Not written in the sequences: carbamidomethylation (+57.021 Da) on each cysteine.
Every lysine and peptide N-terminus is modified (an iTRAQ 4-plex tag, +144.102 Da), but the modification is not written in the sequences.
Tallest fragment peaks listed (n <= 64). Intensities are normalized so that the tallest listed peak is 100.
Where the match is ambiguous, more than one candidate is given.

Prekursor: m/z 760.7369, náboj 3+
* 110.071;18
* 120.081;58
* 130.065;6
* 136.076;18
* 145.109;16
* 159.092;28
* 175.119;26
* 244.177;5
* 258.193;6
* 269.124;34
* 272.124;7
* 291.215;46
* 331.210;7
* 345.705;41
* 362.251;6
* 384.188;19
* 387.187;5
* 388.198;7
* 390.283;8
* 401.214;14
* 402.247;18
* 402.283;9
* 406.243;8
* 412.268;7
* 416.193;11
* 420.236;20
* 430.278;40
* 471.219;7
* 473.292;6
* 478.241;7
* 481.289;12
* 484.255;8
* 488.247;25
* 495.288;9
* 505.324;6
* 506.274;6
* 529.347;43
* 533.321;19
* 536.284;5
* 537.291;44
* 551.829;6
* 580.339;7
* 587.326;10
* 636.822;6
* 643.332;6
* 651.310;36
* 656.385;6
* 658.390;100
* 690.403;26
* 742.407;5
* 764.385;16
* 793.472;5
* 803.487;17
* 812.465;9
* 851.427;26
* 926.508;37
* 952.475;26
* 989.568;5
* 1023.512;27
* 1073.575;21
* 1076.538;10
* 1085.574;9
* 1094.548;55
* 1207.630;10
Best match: VSVVEPGNFIAATSLYSPER, probability 0.99
Modifications: only the fixed ones | Monoisotopic mass: 2279.1919 Da | Matched intensity: 60% | Cleavages seen: 16 of 19 | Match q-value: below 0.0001 | Precursor neutral mass: 2279.189 Da | Residues whose order the peaks leave open: P6-G7, S14-L15, P18-E19
Peak assignments: 175.119 (y1), 401.214 (y3), 488.247 (y4), 651.310 (y5), 851.427 (y7), 952.475 (y8), 1023.512 (y9), 1094.548 (y10), 1207.630 (y11), 244.177 (b1), 331.210 (b2), 430.278 (b3), 529.347 (b4), 658.390 (b5), 812.465 (b7), 926.508 (b8), 1073.575 (b9), 384.188 (y3-NH3), 471.219 (y4-NH3), 1076.538 (y10-H2O), 412.268 (b3-H2O), 402.283 (a3), 269.124 (internal PGN), 416.193 (internal PGNF), 120.081 (immonium F), 136.076 (immonium Y), 145.109 (tag ion)

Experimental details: The sample derives from Mus musculus. The sample: material: sperm; itraq mix: Cmtm4 knockout and wild type. For digestion, trypsin was used. The data come from Q Exactive.